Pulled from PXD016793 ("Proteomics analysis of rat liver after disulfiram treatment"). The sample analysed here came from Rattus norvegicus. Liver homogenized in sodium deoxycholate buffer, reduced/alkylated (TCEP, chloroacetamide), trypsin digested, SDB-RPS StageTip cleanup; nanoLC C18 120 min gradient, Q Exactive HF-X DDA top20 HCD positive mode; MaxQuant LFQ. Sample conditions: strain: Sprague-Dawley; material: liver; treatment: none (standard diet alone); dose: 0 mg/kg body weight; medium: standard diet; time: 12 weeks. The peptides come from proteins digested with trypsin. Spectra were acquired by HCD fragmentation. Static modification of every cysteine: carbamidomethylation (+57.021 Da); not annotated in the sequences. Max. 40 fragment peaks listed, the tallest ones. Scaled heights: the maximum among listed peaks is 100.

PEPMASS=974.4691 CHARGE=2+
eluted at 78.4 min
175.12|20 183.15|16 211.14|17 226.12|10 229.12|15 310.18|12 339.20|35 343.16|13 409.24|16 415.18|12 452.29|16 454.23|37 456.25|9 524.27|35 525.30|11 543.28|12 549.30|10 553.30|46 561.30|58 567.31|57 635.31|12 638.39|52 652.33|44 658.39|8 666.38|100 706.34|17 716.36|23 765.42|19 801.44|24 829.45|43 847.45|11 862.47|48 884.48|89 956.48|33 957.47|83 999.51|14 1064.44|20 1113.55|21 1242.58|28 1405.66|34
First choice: LDADKYENDPELEQIR
Probability correct: 0.99
Chemical formula: C83H130N22O32 | Precursor mass error: +0.8 ppm | Intensity explained: 21% | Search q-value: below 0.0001 | From protein: Acireductone dioxygenase (Adi1, Q562C9) | Protein's organism: Rattus norvegicus | Neutral mass: 1946.924 Da | Residues the ladder does not order: L1-D2, A3-D4, P10-E11, L12-I15
Assigned peaks: y1 at 175.12; y5 at 658.39; y7 at 884.48; y8 at 999.51; y9 at 1113.55; y11 at 1405.66; b2 at 229.12; b4 at 415.18; b5 at 543.28; b6 at 706.34